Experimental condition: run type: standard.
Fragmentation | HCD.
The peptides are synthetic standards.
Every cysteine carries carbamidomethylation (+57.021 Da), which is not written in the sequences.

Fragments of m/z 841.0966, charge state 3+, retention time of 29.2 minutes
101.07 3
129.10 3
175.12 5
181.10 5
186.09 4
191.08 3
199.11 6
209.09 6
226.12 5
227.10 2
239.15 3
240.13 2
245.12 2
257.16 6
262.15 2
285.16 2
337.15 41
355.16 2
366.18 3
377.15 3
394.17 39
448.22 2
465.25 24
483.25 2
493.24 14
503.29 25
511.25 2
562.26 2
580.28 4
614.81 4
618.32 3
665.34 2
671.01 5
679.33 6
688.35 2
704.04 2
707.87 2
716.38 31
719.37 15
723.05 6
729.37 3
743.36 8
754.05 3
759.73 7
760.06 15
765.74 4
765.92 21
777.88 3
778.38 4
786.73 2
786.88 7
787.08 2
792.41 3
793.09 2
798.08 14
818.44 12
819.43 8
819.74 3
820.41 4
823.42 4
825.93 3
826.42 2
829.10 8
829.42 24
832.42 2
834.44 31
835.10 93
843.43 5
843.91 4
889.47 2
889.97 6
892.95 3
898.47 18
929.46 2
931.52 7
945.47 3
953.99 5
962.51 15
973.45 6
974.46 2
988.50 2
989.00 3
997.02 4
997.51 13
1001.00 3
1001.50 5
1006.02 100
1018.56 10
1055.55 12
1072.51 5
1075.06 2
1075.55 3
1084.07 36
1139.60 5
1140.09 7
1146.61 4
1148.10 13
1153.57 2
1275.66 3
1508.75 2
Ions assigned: 1006.02 = y(17)++ | 835.10 = precursor-H2O+++ | 337.15 = b(3)-H2O+ | 394.17 = b(4)-H2O+ | 1084.07 = y(19)++ | 716.38 = y(12)++ | 834.44 = y(14)++ | 503.29 = y(4)+ | 765.92 = y(13)++ | 898.47 = y(15)++ | 719.37 = y(6)+ | 962.51 = y(16)++ | 493.24 = b(5)-H2O+ | 798.08 = y(21)+++ | 1148.10 = y(20)++ | 997.51 = y(17)-NH3++ | 1055.55 = y(18)++ | 818.44 = y(7)+ | 1018.56 = y(9)+ | 743.36 = b(13)-H2O++ | 931.52 = y(8)+ | 786.88 = b(14)-H2O++ | 973.45 = b(9)-H2O+ | 889.97 = y(15)-NH3++ | 199.11 = a(2)+ | 723.05 = y(19)+++ | 679.33 = b(12)-H2O++ | 209.09 = b(2)-H2O+ | 1001.50 = b(18)-NH3++ | 953.99 = y(16)-NH3++ | 175.12 = y(1)+ | 843.43 = b(15)-H2O++ | 1072.51 = b(10)-H2O+ | 226.12 = int(PQ) | 997.02 = y(17)-H2O++ | 580.28 = b(6)-H2O+ | 614.81 = b(11)-H2O++ | 843.91 = b(15)-NH3++ | 186.09 = int(QG) | 1146.61 = y(10)+ | 1075.55 = y(19)-NH3++ | 101.07 = immonium Q | 892.95 = b(16)-H2O++ | 1275.66 = y(11)+ | 1001.00 = b(18)-H2O++ | 618.32 = y(5)+ | 825.93 = y(14)-NH3++ | 285.16 = int(QGV) | 889.47 = y(15)-H2O++ | 355.16 = b(3)+ | 227.10 = b(2)+ | 511.25 = b(5)+ | 262.15 = y(2)+ | 245.12 = y(2)-NH3+ | 707.87 = y(12)-NH3++ | 688.35 = b(12)++ | 1075.06 = y(19)-H2O++
Proposed sequence: EPQGVSQQHVREQSLVTDQLSR [99%]
Modifications: none; Formula: C104H173N35O38; Matched intensity: 78%; Bond coverage: 20 of 21; Order taken from the database: Q19-L20